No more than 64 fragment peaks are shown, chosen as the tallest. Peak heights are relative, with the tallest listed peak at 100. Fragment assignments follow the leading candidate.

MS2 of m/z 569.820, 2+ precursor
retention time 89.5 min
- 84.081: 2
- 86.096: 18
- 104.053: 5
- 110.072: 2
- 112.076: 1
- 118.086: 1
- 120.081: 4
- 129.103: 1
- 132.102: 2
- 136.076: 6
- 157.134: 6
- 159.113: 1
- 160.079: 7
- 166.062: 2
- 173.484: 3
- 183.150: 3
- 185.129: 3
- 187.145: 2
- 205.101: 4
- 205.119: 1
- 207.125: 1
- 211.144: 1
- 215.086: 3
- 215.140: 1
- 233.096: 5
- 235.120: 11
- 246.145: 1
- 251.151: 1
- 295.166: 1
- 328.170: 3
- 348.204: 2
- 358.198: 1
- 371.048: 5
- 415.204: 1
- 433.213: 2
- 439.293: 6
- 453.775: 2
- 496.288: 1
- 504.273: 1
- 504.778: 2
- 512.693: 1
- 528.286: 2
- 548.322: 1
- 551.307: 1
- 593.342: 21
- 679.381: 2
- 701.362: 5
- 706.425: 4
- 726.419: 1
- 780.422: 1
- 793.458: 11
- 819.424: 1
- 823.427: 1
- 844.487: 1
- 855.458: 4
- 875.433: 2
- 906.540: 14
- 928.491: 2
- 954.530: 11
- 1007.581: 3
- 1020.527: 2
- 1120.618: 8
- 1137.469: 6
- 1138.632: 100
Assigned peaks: 132.10 -> y1, 246.15 -> y2, 496.29 -> y4, 593.34 -> y5, 706.43 -> y6, 793.46 -> y7, 906.54 -> y8, 453.78 -> y8(2+), 1007.58 -> y9, 233.10 -> b2, 433.21 -> b4, 504.27 -> b9(2+), 215.09 -> b2-H2O, 328.17 -> b3-H2O, 415.20 -> b4-H2O, 528.29 -> b5-H2O, 205.10 -> a2, 1138.63 -> parent, 348.20 -> int IPH, 86.10 -> L/I immonium, 104.05 -> M immonium, 110.07 -> H immonium
Proposed sequence: MTLSIPHINL
Chance of being right: 0.99
Modifications: none | Chemical formula: C51H87N13O14S | Residues whose order the peaks leave open: H7-I8

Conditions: The sample was prepared from Homo sapiens. The sample: run type: fraction series; strain: SK-N-MC expressing HLA-A*02:01; material: cells; health: Ewing sarcoma; treatment: untreated; extract: HLA class I peptides (bb7.2 immunoprecipitation); fraction: 7. Was there a digestion step? No, the peptides were measured without protease treatment. MS used: Orbitrap Fusion.